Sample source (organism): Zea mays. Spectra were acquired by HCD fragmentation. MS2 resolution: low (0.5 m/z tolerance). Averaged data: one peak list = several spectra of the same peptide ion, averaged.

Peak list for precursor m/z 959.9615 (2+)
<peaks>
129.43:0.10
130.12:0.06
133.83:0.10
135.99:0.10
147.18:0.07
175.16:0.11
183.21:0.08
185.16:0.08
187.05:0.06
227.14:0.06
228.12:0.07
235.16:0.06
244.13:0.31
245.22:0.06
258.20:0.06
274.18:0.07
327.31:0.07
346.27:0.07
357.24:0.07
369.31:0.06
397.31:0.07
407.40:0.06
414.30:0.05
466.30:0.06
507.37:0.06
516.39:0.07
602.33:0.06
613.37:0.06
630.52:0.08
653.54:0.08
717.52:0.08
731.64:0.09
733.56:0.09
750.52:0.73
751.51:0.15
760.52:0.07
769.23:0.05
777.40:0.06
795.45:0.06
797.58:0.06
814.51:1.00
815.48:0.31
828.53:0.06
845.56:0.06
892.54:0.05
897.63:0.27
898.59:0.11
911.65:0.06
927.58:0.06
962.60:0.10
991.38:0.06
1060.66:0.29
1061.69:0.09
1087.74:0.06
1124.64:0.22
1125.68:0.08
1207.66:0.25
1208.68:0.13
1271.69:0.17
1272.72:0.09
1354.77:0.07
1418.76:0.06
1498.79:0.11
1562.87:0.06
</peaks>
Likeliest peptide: DQIGSFFYFPPLGM(ox)QR - 99%
Elemental formula: C90H127N21O24S | Calculated monoisotopic mass: 1917.9084 Da | Residues whose order the peaks leave open: D1-Q2, Y8-F9, P11-L12, G13-Q15
Peak labels:
<peaks>
129.43:0.10 [none]
130.12:0.06 [none]
133.83:0.10 [none]
135.99:0.10 [Y immonium]
147.18:0.07 [none]
175.16:0.11 [y1]
183.21:0.08 [none]
185.16:0.08 [none]
187.05:0.06 [none]
227.14:0.06 [b2-NH3]
228.12:0.07 [none]
235.16:0.06 [none]
244.13:0.31 [b2]
245.22:0.06 [none]
258.20:0.06 [none]
274.18:0.07 [none]
327.31:0.07 [none]
346.27:0.07 [none]
357.24:0.07 [b3]
369.31:0.06 [none]
397.31:0.07 [b4-NH3]
407.40:0.06 [none]
414.30:0.05 [b4]
466.30:0.06 [none]
507.37:0.06 [y4]
516.39:0.07 [none]
602.33:0.06 [y5-H2O]
613.37:0.06 [none]
630.52:0.08 [none]
653.54:0.08 [none]
717.52:0.08 [y6]
731.64:0.09 [none]
733.56:0.09 [none]
750.52:0.73 [none]
751.51:0.15 [none]
760.52:0.07 [none]
769.23:0.05 [none]
777.40:0.06 [b7-H2O]
795.45:0.06 [b7]
797.58:0.06 [y7-NH3]
814.51:1.00 [y7]
815.48:0.31 [y7 iso1]
828.53:0.06 [none]
845.56:0.06 [none]
892.54:0.05 [none]
897.63:0.27 [none]
898.59:0.11 [none]
911.65:0.06 [none]
927.58:0.06 [none]
962.60:0.10 [none]
991.38:0.06 [none]
1060.66:0.29 [none]
1061.69:0.09 [none]
1087.74:0.06 [none]
1124.64:0.22 [y9]
1125.68:0.08 [y9 iso1]
1207.66:0.25 [none]
1208.68:0.13 [none]
1271.69:0.17 [y10]
1272.72:0.09 [y10 iso1]
1354.77:0.07 [none]
1418.76:0.06 [y11]
1498.79:0.11 [none]
1562.87:0.06 [y13]
</peaks>